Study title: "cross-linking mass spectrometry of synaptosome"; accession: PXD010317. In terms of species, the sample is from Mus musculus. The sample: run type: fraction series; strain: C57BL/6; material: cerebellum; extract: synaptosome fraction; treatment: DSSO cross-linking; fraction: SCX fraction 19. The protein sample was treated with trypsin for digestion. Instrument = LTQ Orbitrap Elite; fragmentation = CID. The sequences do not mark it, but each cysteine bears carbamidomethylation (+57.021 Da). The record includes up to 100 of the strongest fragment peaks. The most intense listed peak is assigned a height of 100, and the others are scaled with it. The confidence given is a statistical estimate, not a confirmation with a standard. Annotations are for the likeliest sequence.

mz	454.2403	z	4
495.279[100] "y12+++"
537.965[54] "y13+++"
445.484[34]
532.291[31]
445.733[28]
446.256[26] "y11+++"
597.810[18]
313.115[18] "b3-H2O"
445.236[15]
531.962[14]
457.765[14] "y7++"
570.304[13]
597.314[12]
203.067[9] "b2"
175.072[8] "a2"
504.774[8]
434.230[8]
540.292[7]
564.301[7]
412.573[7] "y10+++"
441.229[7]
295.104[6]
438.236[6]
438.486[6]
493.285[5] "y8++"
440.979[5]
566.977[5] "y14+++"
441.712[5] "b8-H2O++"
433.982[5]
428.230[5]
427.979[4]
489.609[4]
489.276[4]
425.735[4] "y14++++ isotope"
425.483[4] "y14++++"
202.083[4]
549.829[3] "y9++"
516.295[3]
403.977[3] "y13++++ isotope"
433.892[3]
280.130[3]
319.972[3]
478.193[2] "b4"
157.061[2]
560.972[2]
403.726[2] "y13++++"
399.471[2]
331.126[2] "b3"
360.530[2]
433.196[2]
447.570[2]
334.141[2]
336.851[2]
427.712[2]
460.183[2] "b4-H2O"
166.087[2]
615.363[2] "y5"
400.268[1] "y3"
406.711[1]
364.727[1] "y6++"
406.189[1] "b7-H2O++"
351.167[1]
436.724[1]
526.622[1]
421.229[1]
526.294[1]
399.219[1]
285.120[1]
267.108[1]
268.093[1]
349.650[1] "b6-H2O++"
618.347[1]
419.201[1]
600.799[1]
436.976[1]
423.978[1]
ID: DSQFTHLAWINTPRK
Conf.: 0.99
PTMs: none | Formula: C82H124N24O23 | Theoretical neutral mass: 1812.9271 Da | Error: +2.7 ppm | Bond coverage: 11 of 14 | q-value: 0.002 | Protein: Peroxiredoxin-2 (Prdx2, Q61171) | Taxon: Mus musculus | Observed mass: 1812.932 Da